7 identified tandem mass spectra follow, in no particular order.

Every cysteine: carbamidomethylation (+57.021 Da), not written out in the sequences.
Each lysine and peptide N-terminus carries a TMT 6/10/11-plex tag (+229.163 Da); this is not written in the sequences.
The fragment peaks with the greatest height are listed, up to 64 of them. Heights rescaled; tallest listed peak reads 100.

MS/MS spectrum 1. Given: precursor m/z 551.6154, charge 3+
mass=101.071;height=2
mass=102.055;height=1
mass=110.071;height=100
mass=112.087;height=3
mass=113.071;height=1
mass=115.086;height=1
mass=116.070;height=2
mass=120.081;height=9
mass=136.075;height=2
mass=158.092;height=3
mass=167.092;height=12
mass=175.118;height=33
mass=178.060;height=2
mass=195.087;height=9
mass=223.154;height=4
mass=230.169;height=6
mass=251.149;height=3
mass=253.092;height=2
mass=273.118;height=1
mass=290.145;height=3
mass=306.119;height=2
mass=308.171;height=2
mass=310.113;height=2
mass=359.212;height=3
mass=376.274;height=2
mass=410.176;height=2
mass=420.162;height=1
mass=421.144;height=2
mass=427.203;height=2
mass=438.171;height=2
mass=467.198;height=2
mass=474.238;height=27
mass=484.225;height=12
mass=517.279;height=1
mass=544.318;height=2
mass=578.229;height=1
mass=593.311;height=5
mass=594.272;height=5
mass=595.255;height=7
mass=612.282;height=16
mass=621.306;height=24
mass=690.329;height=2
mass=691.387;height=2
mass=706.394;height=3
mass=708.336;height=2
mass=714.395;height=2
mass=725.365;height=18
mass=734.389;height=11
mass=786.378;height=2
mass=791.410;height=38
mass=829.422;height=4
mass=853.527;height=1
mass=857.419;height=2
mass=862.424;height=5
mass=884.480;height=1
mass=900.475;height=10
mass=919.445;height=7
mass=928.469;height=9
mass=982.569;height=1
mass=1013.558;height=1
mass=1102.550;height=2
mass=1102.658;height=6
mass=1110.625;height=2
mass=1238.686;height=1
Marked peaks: y1 (175.118) | y2 (290.145) | y3 (427.203) | y4 (484.225) | y5 (612.282) | y6 (725.365) | y7 (862.424) | y8 (919.445) | b1 (359.212) | b2 (474.238) | b3 (621.306) | b4 (734.389) | b5 (791.410) | b6 (928.469) | y1-NH3 (158.092) | y2-NH3 (273.118) | y3-NH3 (410.176) | y4-NH3 (467.198) | y5-H2O (594.272) | y5-NH3 (595.255) | y6-NH3 (708.336) | a3 (593.311) | a4 (706.394) | a6 (900.475) | int GH-CO (167.092) | int GH (195.087) | int HL-CO (223.154) | int HL (251.149) | int HD (253.092) | int IGH (308.171) | int GHD (310.113) | int QGHD (438.171) | Imm-Q (101.071) | Imm-E (102.055) | Imm-H (110.071) | Imm-R-NH3 (112.087) | Imm-F (120.081) | cleaved tag (230.169)
Leading candidate: EDFIGHLQGHDR
Certainty: 99%
Also possible: none close
From protein: Coronin (NEMVEDRAFT_v1g206544, A7S473); Species: Nematostella vectensis; Residues the ladder does not order: none

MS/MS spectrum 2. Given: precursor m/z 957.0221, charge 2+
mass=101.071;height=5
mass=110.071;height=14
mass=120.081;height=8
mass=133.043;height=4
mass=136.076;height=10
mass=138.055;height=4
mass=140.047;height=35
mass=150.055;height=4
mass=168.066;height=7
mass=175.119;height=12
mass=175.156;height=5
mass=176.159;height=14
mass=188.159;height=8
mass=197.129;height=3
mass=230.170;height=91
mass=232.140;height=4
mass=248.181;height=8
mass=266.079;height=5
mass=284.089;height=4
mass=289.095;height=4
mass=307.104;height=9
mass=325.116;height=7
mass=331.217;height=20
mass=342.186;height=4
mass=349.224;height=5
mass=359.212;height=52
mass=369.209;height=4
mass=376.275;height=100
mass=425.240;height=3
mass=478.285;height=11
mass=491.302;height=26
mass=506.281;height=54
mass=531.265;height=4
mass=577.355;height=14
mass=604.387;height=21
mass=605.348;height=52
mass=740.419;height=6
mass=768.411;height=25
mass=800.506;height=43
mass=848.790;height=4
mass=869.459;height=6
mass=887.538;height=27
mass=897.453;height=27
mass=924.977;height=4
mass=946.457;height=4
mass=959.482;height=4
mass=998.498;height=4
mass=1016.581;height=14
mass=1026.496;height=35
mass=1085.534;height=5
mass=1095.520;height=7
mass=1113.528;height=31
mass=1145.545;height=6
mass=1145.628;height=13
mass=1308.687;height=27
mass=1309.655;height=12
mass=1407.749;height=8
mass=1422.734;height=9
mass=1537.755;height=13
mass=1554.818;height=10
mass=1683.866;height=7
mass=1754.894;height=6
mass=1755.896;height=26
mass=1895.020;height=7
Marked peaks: y1 (376.275) | y2 (491.302) | y3 (604.387) | y5 (800.506) | y6 (887.538) | y7 (1016.581) | y8 (1145.628) | y9 (1308.687) | y10 (1407.749) | y11 (1554.818) | b1 (359.212) | b2 (506.281) | b3 (605.348) | b4 (768.411) | b5 (897.453) | b6 (1026.496) | b7 (1113.528) | b9 (1309.655) | b10 (1422.734) | b11 (1537.755) | b7-H2O (1095.520) | a1 (331.217) | a2 (478.285) | a3 (577.355) | a4 (740.419) | a5 (869.459) | a6 (998.498) | a7 (1085.534) | int PV (197.129) | int PVID (425.240) | Imm-F (120.081) | Imm-Y (136.076) | cleaved tag (230.170)
Leading candidate: EFVYEESPVIDK
Certainty: 99%
Also possible: none close
From protein: Uncharacterized protein (NEMVEDRAFT_v1g241712, A7RZ68); Species: Nematostella vectensis; Residues the ladder does not order: P8-V9

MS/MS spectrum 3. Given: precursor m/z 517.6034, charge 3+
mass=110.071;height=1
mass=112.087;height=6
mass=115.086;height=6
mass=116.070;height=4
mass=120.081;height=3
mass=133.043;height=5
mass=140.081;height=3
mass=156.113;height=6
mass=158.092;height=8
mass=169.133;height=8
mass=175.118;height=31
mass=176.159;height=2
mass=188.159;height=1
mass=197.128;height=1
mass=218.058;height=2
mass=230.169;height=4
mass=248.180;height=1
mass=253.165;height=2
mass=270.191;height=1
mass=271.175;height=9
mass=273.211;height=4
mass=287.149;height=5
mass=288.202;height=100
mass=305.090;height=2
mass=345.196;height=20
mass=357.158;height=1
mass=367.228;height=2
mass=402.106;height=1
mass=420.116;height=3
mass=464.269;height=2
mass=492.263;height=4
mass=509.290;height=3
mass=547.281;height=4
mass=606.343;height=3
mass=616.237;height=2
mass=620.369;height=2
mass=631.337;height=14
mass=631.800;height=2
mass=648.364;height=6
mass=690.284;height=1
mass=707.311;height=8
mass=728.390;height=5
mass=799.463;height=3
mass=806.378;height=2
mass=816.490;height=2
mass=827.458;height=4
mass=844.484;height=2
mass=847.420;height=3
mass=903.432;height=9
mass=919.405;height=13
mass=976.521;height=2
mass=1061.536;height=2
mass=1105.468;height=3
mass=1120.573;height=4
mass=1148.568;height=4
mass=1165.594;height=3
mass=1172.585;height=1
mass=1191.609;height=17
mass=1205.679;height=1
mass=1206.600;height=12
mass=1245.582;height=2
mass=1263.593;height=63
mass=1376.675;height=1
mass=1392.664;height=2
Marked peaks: y1 (175.118) | y2 (288.202) | y5 (547.281) | y6 (707.311) | y7 (806.378) | y8 (903.432) | y10 (1206.600) | b1 (345.196) | b2 (492.263) | b3 (648.364) | b5 (844.484) | b7 (1061.536) | b8 (1148.568) | b9 (1263.593) | b10 (1376.675) | y1-NH3 (158.092) | y2-H2O (270.191) | y2-NH3 (271.175) | y6-NH3 (690.284) | b3-NH3 (631.337) | b4-NH3 (728.390) | b5-NH3 (827.458) | b9-H2O (1245.582) | a2 (464.269) | a3 (620.369) | a5 (816.490) | a8 (1120.573) | int PV-CO (169.133) | int PV (197.128) | int CG (218.058) | int CGS (305.090) | int PVC (357.158) | int CGSD (420.116) | int PVCGSD (616.237) | Imm-R-NH3 (112.087) | Imm-F (120.081) | Imm-C(cam) (133.043) | cleaved tag (230.169)
Leading candidate: DFRPVCGSDLR
Certainty: 99%
Also possible: none close
From protein: Kazal-like domain-containing protein (NEMVEDRAFT_v1g107573, A7S7E5); Species: Nematostella vectensis; Residues the ladder does not order: none

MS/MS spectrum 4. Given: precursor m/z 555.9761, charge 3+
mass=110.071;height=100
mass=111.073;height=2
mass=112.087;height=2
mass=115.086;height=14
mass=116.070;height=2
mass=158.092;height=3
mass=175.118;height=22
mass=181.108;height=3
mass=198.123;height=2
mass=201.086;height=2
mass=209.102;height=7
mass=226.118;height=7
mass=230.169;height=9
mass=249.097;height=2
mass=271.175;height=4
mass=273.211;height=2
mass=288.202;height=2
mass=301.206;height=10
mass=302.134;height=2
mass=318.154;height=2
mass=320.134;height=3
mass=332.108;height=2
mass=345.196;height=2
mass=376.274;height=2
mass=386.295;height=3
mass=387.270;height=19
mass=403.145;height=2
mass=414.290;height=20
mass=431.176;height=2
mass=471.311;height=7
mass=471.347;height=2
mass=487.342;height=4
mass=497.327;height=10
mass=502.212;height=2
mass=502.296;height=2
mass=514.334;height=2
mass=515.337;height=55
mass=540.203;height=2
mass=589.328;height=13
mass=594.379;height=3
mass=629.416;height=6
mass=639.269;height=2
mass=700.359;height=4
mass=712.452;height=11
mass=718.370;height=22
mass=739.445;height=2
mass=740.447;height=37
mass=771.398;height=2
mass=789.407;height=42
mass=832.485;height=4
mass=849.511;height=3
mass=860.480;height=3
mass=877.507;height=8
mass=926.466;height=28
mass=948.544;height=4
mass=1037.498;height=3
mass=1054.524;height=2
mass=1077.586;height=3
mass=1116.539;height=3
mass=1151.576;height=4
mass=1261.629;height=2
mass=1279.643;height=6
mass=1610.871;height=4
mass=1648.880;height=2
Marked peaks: y1 (175.118) | y2 (288.202) | y3 (387.270) | y4 (502.296) | y5 (589.328) | y6 (718.370) | y7 (789.407) | y8 (926.466) | y9 (1054.524) | y10 (1151.576) | b1 (301.206) | b2 (414.290) | b3 (515.337) | b5 (740.447) | b6 (877.507) | b7 (948.544) | b8 (1077.586) | b10 (1279.643) | y1-NH3 (158.092) | y2-NH3 (271.175) | y6-H2O (700.359) | y7-H2O (771.398) | y9-NH3 (1037.498) | b3-H2O (497.327) | b4-H2O (594.379) | b6-NH3 (860.480) | b10-H2O (1261.629) | a1 (273.211) | a2 (386.295) | a3 (487.342) | a5 (712.452) | a6 (849.511) | int HA-CO (181.108) | int PQ-CO (198.123) | int AE (201.086) | int HA (209.102) | int PQ (226.118) | int SDV (302.134) | int ESD (332.108) | int AESD (403.145) | int ESDV (431.176) | Imm-H (110.071) | Imm-R-NH3 (112.087) | cleaved tag (230.169) | Imm-H iso1 (111.073)
Leading candidate: ALTPQHAESDVIR
Certainty: 99%
Also possible: none close
From protein: EIPR1-like beta-propeller domain-containing protein (NEMVEDRAFT_v1g185644, A7S4Q6); Species: Nematostella vectensis; Residues the ladder does not order: none

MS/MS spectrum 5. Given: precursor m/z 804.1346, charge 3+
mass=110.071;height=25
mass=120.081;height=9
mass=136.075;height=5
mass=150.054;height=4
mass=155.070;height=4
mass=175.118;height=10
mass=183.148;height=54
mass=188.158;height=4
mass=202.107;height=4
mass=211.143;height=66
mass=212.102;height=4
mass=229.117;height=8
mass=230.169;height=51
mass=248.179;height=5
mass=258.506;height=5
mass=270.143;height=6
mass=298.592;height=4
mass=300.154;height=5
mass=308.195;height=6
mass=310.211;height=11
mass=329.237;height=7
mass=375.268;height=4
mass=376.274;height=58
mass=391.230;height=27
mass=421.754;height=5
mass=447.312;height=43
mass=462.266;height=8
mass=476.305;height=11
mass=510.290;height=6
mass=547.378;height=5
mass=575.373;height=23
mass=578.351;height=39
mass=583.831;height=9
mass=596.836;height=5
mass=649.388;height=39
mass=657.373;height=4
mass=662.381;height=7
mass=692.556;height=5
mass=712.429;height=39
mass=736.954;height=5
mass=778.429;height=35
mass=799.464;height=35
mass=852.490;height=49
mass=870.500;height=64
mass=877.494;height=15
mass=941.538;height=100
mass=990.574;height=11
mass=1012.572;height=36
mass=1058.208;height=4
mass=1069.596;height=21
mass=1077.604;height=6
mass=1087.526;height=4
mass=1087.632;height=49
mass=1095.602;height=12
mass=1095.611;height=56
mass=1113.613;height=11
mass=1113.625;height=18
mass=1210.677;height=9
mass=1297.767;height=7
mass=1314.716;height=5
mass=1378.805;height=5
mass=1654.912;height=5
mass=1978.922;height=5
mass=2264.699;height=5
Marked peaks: y1 (376.274) | y2 (447.312) | y3 (578.351) | y4 (649.388) | y5 (778.429) | y6 (877.494) | y7 (990.574) | y8 (1087.632) | y10 (1297.767) | b1 (329.237) | b2 (476.305) | b3 (575.373) | b4 (712.429) | b5 (799.464) | b6 (870.500) | b7 (941.538) | b8 (1012.572) | b9 (1113.625) | b10 (1210.677) | b11++ (662.381) | b5-H2O++ (391.230) | b6-H2O (852.490) | b7-H2O++ (462.266) | b9-H2O (1095.611) | b10-H2O++ (596.836) | a3 (547.378) | int PI-CO (183.148) | int PI (211.143) | int VE (229.117) | int ATP (270.143) | int VEA (300.154) | int PIP (308.195) | int PLV (310.211) | int PLVEA (510.290) | Imm-H (110.071) | Imm-F (120.081) | cleaved tag (230.169)
Leading candidate: VFVHSAAATPIPLVEAMAK
Certainty: 99%
Also possible: none close
From protein: Uncharacterized protein (NEMVEDRAFT_v1g237598, A7SYK6); Species: Nematostella vectensis; Residues the ladder does not order: none

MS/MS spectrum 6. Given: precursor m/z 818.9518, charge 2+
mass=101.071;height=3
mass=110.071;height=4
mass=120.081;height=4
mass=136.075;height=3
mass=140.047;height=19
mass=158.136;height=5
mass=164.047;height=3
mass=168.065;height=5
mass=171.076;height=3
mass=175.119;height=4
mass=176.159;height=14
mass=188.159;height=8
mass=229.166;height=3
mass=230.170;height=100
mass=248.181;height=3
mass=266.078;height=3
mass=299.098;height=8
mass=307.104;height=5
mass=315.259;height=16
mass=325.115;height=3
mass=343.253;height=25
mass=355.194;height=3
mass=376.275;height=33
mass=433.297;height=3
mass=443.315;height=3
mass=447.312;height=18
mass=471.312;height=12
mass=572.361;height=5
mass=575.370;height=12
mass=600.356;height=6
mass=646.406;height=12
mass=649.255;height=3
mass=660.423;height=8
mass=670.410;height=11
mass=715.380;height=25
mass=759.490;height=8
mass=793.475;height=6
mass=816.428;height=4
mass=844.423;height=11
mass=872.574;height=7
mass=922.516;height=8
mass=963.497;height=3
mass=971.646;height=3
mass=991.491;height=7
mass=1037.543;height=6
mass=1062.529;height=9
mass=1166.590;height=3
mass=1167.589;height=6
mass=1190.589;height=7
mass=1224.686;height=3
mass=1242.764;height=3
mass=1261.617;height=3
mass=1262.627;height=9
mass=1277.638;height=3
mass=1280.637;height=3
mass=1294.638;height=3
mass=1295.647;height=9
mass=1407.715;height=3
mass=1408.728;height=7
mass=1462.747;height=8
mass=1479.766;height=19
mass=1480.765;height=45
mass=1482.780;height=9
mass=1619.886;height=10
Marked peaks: y1 (376.275) | y2 (447.312) | y3 (575.370) | y4 (646.406) | y5 (793.475) | y6 (922.516) | y7 (1037.543) | y8 (1166.590) | y9 (1294.638) | b1 (343.253) | b2 (471.312) | b3 (600.356) | b4 (715.380) | b5 (844.423) | b6 (991.491) | b7 (1062.529) | b8 (1190.589) | b9 (1261.617) | a1 (315.259) | a2 (443.315) | a3 (572.361) | a5 (816.428) | a6 (963.497) | Imm-Q (101.071) | Imm-F (120.081) | cleaved tag (230.170)
Leading candidate: LQEDEFAQAK
Certainty: 99%
Also possible: none close
From protein: isocitrate lyase (NEMVEDRAFT_v1g179675, A7RM89); Species: Nematostella vectensis; Residues the ladder does not order: none

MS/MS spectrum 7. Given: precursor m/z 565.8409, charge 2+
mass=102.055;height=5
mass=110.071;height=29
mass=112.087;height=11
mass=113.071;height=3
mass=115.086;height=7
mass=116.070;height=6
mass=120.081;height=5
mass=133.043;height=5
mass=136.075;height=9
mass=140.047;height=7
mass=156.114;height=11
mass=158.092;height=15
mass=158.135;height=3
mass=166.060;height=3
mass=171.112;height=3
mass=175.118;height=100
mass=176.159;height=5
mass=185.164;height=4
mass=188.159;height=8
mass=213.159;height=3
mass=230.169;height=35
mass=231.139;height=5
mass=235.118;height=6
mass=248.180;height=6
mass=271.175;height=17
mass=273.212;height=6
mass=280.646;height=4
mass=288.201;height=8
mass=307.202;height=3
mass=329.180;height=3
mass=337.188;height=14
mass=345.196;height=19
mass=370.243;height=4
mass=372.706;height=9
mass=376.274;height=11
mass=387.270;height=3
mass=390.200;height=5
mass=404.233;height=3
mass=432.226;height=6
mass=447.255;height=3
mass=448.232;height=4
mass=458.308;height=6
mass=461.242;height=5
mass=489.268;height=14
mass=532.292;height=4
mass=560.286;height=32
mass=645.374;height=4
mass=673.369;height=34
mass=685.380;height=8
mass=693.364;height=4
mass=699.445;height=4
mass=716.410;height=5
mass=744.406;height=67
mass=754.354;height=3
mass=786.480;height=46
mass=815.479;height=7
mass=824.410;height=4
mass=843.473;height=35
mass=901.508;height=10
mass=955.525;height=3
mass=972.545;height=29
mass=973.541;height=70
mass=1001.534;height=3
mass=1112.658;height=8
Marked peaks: y1 (175.118) | y2 (288.201) | y3 (387.270) | y4 (458.308) | y6 (699.445) | y7 (786.480) | b1 (345.196) | b2 (432.226) | b3 (560.286) | b4 (673.369) | b5 (744.406) | b6 (843.473) | y1-NH3 (158.092) | y2-NH3 (271.175) | y3-NH3 (370.243) | a2 (404.233) | a3 (532.292) | a4 (645.374) | a5 (716.410) | a6 (815.479) | int AV (171.112) | int VL-CO (185.164) | int VL (213.159) | int SQL (329.180) | Imm-R-NH3 (112.087) | cleaved tag (230.169)
Leading candidate: DSQLAVLR
Certainty: 99%
Also possible: none close
From protein: Uncharacterized protein (NEMVEDRAFT_v1g239710, A7RP50); Species: Nematostella vectensis; Residues the ladder does not order: none

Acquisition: Sample species: Nematostella vectensis. Proteolytic enzyme: trypsin. The experiment used Q Exactive as its mass spectrometer.